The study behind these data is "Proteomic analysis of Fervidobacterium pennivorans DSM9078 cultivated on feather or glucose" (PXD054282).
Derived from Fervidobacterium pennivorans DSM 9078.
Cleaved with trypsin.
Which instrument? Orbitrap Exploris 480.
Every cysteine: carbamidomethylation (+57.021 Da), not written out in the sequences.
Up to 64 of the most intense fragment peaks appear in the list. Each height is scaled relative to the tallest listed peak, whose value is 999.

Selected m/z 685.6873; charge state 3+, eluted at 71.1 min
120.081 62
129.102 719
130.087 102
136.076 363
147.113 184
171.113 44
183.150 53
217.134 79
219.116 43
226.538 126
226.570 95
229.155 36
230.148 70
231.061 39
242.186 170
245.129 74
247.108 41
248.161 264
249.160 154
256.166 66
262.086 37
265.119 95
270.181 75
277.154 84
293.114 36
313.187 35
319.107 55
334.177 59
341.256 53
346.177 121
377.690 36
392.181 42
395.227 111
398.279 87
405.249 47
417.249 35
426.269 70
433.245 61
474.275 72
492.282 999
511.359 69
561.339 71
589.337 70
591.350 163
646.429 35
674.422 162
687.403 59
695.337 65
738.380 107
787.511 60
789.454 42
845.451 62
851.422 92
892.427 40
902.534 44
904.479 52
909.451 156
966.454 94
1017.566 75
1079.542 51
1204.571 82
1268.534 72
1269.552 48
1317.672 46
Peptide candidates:
  IKVGIYIDDEGNM(ox)VPFTK [confident]
Theoretical neutral mass: 2054.0394 Da
Share of listed intensity explained: 77%
Bond coverage: 15 of 17
Species: Fervidobacterium pennivorans
Precursor neutral mass: 2054.040 Da
Peak assignments:
ion	m/z
y1 +K	147.113
y2 +T	248.161
y3 +F	395.227
y4 +P	492.282
y5 +V	591.350
y6 +M(ox)	738.380
y8 +GN	909.451
y11 +DDE	1268.534
b2 +IK	242.186
b3 +V	341.256
b4 +G	398.279
b5 +I	511.359
b6 +Y	674.422
b7 +I	787.511
b8 +D	902.534
b9 +D	1017.566
b12 +EGN	1317.672
y1-H2O	129.102
y1-NH3	130.087
y2-H2O	230.148
y4-H2O	474.275
y8-CH4SO	845.451
y8-NH3	892.427
a6	646.429
GI internal	171.113
PF-CO internal	217.134
DD internal	231.061
PF internal	245.129
IY-CO internal	249.160
NM(ox) internal	262.086
VGI internal	270.181
IY internal	277.154
GNM(ox) internal	319.107
GIY internal	334.177
PFT internal	346.177
YID internal	392.181
VGIY internal	433.245
Imm-F	120.081
Imm-Y	136.076